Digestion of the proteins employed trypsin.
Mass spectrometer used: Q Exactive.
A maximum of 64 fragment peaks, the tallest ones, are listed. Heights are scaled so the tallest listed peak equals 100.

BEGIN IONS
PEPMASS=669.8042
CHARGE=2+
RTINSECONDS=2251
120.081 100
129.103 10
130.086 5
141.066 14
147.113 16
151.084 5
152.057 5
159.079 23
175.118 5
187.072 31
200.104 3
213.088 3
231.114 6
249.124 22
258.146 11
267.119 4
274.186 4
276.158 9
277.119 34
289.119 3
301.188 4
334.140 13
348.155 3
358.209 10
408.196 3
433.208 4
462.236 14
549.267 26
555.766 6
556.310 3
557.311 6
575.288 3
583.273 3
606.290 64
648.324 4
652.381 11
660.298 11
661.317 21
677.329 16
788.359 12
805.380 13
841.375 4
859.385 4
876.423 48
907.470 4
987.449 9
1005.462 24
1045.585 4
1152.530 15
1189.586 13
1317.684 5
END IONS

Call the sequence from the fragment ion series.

Precursor (2+) at m/z 669.8042: neutral mass 1337.594 Da.

y-ion series, C-terminus onward, starting at 19.018 (water plus a proton):
y1 147.113: +128.095 = K
y2 276.158: +129.045 = E
y3 462.236: +186.078 = W
y4 549.267: +87.031 = S
y5 677.329: +128.062 = Q
y6 805.380: +128.051 = Q
y7 876.423: +71.043 = A
y8 1005.462: +129.039 = E
y9 1152.530: +147.068 = F
What is left from the last y ion to MH+: 186.07 = a gap, perhaps W, or A + D, or E + G

We read the b series from the N-terminus, starting from a proton (1.007):
b ion 187.072: +186.065 = a gap, perhaps W, or A + D, or E + G
b ion 334.140: +147.068 = F

Combined: [186.065 Da]FEAQQSWEK. These steps give only the mass of each gap.

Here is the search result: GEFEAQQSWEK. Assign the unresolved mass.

GE weighs 186.064, for the gap of 186.065.
Calculated mass 1337.589 Da; observed 1337.594 Da.

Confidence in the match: 99%
Fragment assignments: 120.081 = imm F; 129.103 = y1-H2O; 130.086 = y1-NH3; 147.113 = y1; 159.079 = a2; 187.072 = b2; 200.104 = internal AQ; 249.124 = internal EF-CO; 258.146 = y2-H2O; 276.158 = y2; 277.119 = internal EF; 334.140 = b3; 348.155 = internal FEA; 462.236 = y3; 549.267 = y4; 660.298 = y5-NH3; 677.329 = y5; 788.359 = y6-NH3; 805.380 = y6; 859.385 = y7-NH3; 876.423 = y7; 987.449 = y8-H2O; 1005.462 = y8; 1152.530 = y9